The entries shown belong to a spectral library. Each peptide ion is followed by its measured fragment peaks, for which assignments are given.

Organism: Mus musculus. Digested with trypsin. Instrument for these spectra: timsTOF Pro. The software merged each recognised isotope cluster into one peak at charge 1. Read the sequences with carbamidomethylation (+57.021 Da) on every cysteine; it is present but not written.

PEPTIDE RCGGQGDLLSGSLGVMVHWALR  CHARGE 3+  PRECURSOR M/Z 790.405
  844.369  1000 b8
  731.288  761 b7
  912.487  580 y7
  1068.576  555 y9
  2369.197  423 precursor
  545.311  373 y4
  682.380  366 y5
  781.446  240 y6
  683.372  234
  479.730  224
  594.779  216 b12(2+)
  3550.460  204
  715.263  187
  1172.538  184
  542.753  176 b11-17(2+)
  1457.709  175 b15
  1011.556  172 y8
  506.281  168 y8(2+)
  1358.616  158
  1189.547  155
  957.454  154 b9
  2197.070  153
  1101.510  149 b11
  1070.576  147
  706.873  130 y13(2+)
  654.115  124
  554.983  124
  880.439  124
  514.249  118
  616.258  110 b6
  1302.611  108
  287.166  107
  1029.506  97
  591.340  96 y10(2+)
  779.724  93
  387.270  92
  614.823  92
  1044.480  92 b10
  457.749  92
  1182.650  91
Assignment confidence: 0.99